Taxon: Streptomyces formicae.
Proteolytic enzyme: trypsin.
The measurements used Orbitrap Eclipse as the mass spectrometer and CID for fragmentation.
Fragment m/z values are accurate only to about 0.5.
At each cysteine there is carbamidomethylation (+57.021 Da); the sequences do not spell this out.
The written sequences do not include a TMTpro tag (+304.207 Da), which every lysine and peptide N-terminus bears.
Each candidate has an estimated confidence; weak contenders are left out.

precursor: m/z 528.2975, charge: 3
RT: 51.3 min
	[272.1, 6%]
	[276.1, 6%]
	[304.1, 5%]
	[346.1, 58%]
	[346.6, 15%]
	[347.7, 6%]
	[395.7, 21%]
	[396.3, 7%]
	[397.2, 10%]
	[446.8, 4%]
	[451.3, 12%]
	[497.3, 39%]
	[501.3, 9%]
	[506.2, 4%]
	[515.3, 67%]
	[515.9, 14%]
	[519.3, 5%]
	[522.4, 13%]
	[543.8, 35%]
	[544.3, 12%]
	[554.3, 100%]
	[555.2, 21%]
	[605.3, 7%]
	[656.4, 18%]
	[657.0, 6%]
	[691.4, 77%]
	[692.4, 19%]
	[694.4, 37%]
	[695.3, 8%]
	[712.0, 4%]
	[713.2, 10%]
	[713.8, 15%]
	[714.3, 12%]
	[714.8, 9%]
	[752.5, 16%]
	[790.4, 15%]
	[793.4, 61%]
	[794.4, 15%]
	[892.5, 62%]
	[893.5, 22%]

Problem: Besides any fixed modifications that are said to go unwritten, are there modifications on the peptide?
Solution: No, none.

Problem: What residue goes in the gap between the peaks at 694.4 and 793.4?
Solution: The gap amounts to 99.0; the matching residue is valine (V) at residue mass 99.1.

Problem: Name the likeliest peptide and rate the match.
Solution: FAGGGVVHGPQPR
Match probability: 0.99

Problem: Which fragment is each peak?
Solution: {"y2+": 272.1, "y6++": 346.1, "y7++": 395.7, "b6++": 397.2, "b7++": 446.8, "y4+": 497.3, "b8++": 515.3, "b9++": 543.8, "y5+": 554.3, "y5+ iso1": 555.2, "b11++": 656.4, "y6+": 691.4, "y6+ iso1": 692.4, "b5+": 694.4, "b5+ iso1": 695.3, "y7+": 790.4, "b6+": 793.4, "b6+ iso1": 794.4, "b7+": 892.5, "b7+ iso1": 893.5}

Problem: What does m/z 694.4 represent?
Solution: The annotation at m/z 694.4 is b5+, which stands for the first 5 residues (FAGGG), charge 1+.

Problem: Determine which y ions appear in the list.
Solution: y2, y4, y5, y6 and y7.